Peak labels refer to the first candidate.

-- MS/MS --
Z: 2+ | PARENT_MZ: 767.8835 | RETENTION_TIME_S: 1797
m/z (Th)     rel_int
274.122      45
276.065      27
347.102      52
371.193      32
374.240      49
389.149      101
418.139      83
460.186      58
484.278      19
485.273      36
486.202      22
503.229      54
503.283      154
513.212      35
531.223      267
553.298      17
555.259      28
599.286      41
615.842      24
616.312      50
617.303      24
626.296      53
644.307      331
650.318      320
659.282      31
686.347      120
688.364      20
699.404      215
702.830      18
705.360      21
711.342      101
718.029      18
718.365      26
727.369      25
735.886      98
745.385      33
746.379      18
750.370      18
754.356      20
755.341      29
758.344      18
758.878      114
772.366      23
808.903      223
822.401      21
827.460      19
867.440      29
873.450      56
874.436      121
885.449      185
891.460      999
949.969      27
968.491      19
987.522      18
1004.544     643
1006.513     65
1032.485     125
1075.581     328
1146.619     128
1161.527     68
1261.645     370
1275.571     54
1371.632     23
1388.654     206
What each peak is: 374.240: y3 +NIK; 503.283: y4 +E; 650.318: y5 +M[Oxidation]; 891.460: y7 +QL; 1004.544: y8 +I; 1075.581: y9 +A; 1146.619: y10 +A; 1261.645: y11 +D; 711.342: y12^2 +C[Carbamidomethyl]; 274.122: b2 +IC[Carbamidomethyl]; 389.149: b3 +D; 460.186: b4 +A; 531.223: b5 +A; 644.307: b6 +I; 772.366: b7 +Q; 885.449: b8 +L; 1032.485: b9 +M[Oxidation]; 1161.527: b10 +E; 1275.571: b11 +N; 1388.654: b12 +I; 485.273: y4-18; 699.404: y6-64; 745.385: y6-18; 746.379: y6-17; 827.460: y7-64; 873.450: y7-18; 874.436: y7-17; 987.522: y8-17; 702.830: y12-17^2; 513.212: b5-18; 626.296: b6-18; 754.356: b7-18; 755.341: b7-17; 867.440: b8-18; 968.491: b9-64; 1371.632: b12-17; 503.229: a5; 616.312: a6; 735.886: precursor-64^2; 758.878: precursor-18^2; 276.065: C[Carbamidomethyl]D internal; 347.102: C[Carbamidomethyl]DA internal; 371.193: DAAI internal; 418.139: C[Carbamidomethyl]DAA internal
Peptide matches:
* IC[Carbamidomethyl]DAAIQLM[Oxidation]ENIK (confidence 0.99)
Mods: carbamidomethylation on C2 and oxidation on M9
Elemental formula: C64H111N17O22S2
Monoisotopic mass: 1533.7531 Da
Bond coverage: 12 of 12
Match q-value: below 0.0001
Source protein: Pyruvate carboxylase (pycA, A0A0H3JRU9)
Location: 258-270
Species: Staphylococcus aureus
Precursor neutral mass: 1533.752 Da
Order not shown by the fragments: none

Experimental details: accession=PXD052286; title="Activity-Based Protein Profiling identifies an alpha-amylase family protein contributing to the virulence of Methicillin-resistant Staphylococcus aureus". The biological source of the sample is Staphylococcus aureus. Digested with trypsin. Which instrument and fragmentation? LTQ Orbitrap and CID.